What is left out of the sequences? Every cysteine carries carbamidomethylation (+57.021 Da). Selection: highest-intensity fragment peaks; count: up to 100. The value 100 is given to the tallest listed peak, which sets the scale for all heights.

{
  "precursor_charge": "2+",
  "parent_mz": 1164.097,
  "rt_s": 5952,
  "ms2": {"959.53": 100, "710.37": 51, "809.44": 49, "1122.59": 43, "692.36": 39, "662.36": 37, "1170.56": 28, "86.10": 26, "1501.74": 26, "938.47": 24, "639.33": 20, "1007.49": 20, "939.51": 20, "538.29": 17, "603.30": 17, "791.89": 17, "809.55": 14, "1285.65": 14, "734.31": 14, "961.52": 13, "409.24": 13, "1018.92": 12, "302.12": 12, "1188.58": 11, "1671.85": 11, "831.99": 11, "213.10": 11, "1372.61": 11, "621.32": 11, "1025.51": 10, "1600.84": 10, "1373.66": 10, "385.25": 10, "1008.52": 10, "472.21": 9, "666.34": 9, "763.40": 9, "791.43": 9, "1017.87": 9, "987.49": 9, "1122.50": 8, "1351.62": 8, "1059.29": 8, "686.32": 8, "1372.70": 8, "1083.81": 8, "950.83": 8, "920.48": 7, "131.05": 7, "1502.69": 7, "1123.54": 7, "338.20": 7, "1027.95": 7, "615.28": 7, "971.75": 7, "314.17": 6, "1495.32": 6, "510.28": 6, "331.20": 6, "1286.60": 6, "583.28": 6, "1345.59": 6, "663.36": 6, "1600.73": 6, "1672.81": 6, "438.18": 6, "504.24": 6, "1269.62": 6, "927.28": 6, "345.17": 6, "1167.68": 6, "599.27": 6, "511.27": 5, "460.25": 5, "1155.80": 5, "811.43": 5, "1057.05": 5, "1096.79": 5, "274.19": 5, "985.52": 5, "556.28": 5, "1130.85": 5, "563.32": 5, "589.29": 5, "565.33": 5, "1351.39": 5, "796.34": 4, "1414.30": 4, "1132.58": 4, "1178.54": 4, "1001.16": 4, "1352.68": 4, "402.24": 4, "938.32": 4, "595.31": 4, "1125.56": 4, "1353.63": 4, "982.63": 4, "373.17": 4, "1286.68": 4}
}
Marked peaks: 274.19 y2, 662.36 y6, 763.40 y7, 959.53 y9, 1122.59 y10, 1285.65 y11, 1372.70 y12, 1501.74 y13, 1671.85 y15, 791.89 y14-H2O^2+, 338.20 b3-NH3, 409.24 b4-NH3, 538.29 b5-NH3, 639.33 b6-NH3, 710.37 b7-NH3, 809.44 b8-NH3, 938.47 b9-NH3, 1025.51 b10-NH3, 1188.58 b11-NH3, 1351.62 b12-NH3, 314.17 int. IAE, 373.17 int. AETA, 86.10 immonium L/I
Candidate: QLIAETAVESYYPVTPYAGVR
Confidence in the match: 0.90
Other candidates: nothing close
Molecular formula: C107H163N25O33 | Share of listed intensity explained: 46% | Bonds covered: 9 of 20 | From protein: Adhesin (znuA, I3R775) | Location: 291-311 | Organism: Haloferax mediterranei | Residues whose order the peaks leave open: Q1-T6, A7-V8, P13-V14, P16-G19, V20-R21

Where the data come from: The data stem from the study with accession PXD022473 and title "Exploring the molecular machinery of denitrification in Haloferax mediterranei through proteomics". The origin of the sample is Haloferax mediterranei ATCC 33500. Experimental condition: strain: R-4 (ATCC 33500); material: membrane fraction (detergent micelles); genotype: wild type; treatment: anaerobic with 50 mM nitrate (denitrifying); time: 6 days anaerobic incubation; medium: 20% salt water with 0.5% yeast extract; extract: Triton X-100 solubilised membrane proteins; method: reversed-phase peptide LC, positive ESI QTOF, Auto MS/MS. The protease here was trypsin. The data were collected using CID fragmentation.